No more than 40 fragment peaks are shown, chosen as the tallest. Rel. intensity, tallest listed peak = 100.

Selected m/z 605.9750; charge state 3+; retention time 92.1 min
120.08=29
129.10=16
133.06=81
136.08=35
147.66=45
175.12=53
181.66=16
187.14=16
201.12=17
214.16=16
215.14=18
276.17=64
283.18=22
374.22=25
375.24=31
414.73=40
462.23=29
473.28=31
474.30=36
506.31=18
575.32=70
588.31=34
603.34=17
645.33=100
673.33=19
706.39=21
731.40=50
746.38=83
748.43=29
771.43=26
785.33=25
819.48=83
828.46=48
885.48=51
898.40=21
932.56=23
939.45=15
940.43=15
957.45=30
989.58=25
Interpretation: QLLDSVEGDLTGDVAQR, 90%
Organism: Mycobacterium tuberculosis; Measured neutral mass: 1814.903 Da
Peak annotations:
120.08=29 "?"
129.10=16 "?"
133.06=81 "?"
136.08=35 "?"
147.66=45 "?"
175.12=53 "y1"
181.66=16 "?"
187.14=16 "?"
201.12=17 "?"
214.16=16 "a2"
215.14=18 "?"
276.17=64 "?"
283.18=22 "?"
374.22=25 "y3"
375.24=31 "?"
414.73=40 "?"
462.23=29 "?"
473.28=31 "y4"
474.30=36 "?"
506.31=18 "?"
575.32=70 "?"
588.31=34 "y5"
603.34=17 "?"
645.33=100 "y6"
673.33=19 "?"
706.39=21 "?"
731.40=50 "?"
746.38=83 "y7"
748.43=29 "?"
771.43=26 "?"
785.33=25 "?"
819.48=83 "?"
828.46=48 "?"
885.48=51 "?"
898.40=21 "?"
932.56=23 "?"
939.45=15 "b9-H2O"
940.43=15 "b9-NH3"
957.45=30 "b9"
989.58=25 "?"
Likely also present: ILAHAIEAIGPGVLADTR [z=3] - y2 276.17, y4 462.23, b5 506.31, y5 575.32, y7 731.40, b8 819.48, y8 828.46, y9 885.48, b9 932.56, b10 989.58

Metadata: The analysed material came from Mycobacterium tuberculosis H37Rv. Enzymatic digestion was performed using trypsin. Acquired on Orbitrap Eclipse.